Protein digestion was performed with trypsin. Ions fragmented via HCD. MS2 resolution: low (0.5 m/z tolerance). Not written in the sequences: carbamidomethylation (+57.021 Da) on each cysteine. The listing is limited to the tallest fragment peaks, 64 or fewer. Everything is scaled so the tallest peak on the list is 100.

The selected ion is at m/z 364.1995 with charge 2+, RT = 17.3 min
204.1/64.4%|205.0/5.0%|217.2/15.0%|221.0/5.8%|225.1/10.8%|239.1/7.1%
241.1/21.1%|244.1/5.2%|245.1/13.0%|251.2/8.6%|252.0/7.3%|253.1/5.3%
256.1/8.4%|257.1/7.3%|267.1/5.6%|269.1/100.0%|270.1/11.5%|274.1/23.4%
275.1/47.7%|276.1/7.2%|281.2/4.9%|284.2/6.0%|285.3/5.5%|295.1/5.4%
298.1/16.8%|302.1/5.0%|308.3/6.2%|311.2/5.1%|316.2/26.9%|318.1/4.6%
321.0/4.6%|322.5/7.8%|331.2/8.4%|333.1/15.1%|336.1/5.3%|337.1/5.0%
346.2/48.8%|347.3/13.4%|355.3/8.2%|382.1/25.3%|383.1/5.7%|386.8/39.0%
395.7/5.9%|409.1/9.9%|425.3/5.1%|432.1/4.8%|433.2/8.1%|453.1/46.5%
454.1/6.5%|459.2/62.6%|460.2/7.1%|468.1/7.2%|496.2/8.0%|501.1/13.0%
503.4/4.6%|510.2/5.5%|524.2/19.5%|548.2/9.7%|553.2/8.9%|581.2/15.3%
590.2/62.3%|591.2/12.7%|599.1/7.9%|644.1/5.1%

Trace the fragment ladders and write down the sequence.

The uncharged mass of the precursor at m/z 364.1995 (2+) is 726.384 Da.

The y-ion series, read from the C-terminus, with a start of 19.018 (water plus a proton):
y2 204.1: +185.1 = maybe A + N, or G + K/Q; order not shown
y3 275.1: +71.0 = A
y4 346.2: +71.1 = A
y5 459.2: +113.0 = L/I
y6 590.2: +131.0 = M
Final y -> MH+: 137.2 = H

b fragments, read from the N-terminus, starting with one proton (1.007):
b2 269.1: +268.1 = maybe H + M; order not shown
b3 382.1: +113.0 = L/I
b4 453.1: +71.0 = A
b5 524.2: +71.1 = A
b6 581.2: +57.0 = G
MH+ minus water minus the last b ion: 128.2 = K/Q

The peptide comes out as HMLAAGK, calculated mass 726.385 Da. The mass differences alone cannot distinguish L from I or K from Q.

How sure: very strong, 99%
Annotated peaks:
204.1: y2
241.1: a2
269.1: b2
275.1: y3
346.2: y4
355.3: p-H2O(2+)
382.1: b3
383.1: b3 iso1
453.1: b4
454.1: b4 iso1
459.2: y5
460.2: y5 iso1
496.2: a5
524.2: b5
553.2: a6
581.2: b6
590.2: y6
591.2: y6 iso1